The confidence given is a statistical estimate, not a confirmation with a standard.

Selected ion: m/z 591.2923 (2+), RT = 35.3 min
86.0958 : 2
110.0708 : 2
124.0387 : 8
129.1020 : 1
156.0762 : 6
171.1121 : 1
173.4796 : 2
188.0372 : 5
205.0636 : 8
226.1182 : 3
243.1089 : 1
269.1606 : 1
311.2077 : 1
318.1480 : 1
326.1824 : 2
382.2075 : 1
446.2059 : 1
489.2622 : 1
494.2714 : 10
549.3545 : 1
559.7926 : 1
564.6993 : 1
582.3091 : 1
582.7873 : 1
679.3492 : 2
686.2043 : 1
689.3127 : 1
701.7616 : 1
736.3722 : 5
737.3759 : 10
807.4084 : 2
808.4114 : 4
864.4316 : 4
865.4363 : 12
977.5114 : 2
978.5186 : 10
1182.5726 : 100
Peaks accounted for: [(86.0958, "Imm-L/I"), (110.0708, "Imm-H"), (156.0762, "y1"), (205.0636, "b2"), (226.1182, "PAG internal"), (243.1089, "GGQ internal"), (269.1606, "y2"), (318.1480, "b3"), (326.1824, "y3"), (382.2075, "b5-CH4SO"), (446.2059, "b5"), (489.2622, "y11^2"), (494.2714, "y5"), (679.3492, "y7"), (736.3722, "y8"), (807.4084, "y9"), (864.4316, "y10"), (977.5114, "y11")]
First choice: GM(ox)LGAGGQPAGLH 0.99
Modifications: oxidation on M2 | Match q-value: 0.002

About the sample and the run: Species of origin: Homo sapiens. Sample conditions: run type: fraction series; strain: SK-N-MC expressing HLA-A*02:01; material: cells; health: Ewing sarcoma; treatment: untreated; extract: HLA class I peptides (bb7.2 immunoprecipitation); fraction: 5. The workflow contained no protease digestion step. Spectra from Orbitrap Fusion.